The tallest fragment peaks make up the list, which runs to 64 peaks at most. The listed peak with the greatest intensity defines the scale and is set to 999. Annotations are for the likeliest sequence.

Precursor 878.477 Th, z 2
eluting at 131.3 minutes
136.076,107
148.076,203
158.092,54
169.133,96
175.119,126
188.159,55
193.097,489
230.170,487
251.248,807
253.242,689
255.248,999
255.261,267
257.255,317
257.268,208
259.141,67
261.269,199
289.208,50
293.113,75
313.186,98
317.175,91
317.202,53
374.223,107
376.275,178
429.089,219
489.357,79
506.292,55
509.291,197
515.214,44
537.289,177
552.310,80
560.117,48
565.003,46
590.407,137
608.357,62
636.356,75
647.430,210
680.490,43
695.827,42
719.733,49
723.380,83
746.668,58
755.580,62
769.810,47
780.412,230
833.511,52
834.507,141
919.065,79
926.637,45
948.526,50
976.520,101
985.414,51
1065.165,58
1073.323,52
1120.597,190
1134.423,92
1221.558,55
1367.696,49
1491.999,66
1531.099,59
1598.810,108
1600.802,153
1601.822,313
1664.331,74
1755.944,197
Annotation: whole tag = 230.17, b6 = 780.41, p = 1755.94, a3 = 509.29, y10 = 1120.60, b3 = 537.29, y1 = 175.12, immonium Y = 136.08, b2 = 374.22, b8 = 976.52, b5 = 723.38, y4 = 552.31, b4 = 636.36, y2-NH3 = 259.14, a4 = 608.36, y1-NH3 = 158.09, b1 = 317.20, a1 = 289.21, b11 = 1367.70
Proposed peptide: [+229.1629]-SGYVSGPVVEYLTR (99%)
Formula: C77[13C]4H127N18[15N]O24
Protein: Alpha-aminoadipic semialdehyde synthase, mitochondrial (A0A3Q2FFP1)
Location: 438-451
Order not fixed by the main ion series: P7-V8, V9-E10, L12-T13

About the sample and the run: In terms of species, the sample is from Cyprinodon variegatus. Digestion of the proteins employed trypsin. Spectrometer: LTQ Orbitrap Elite.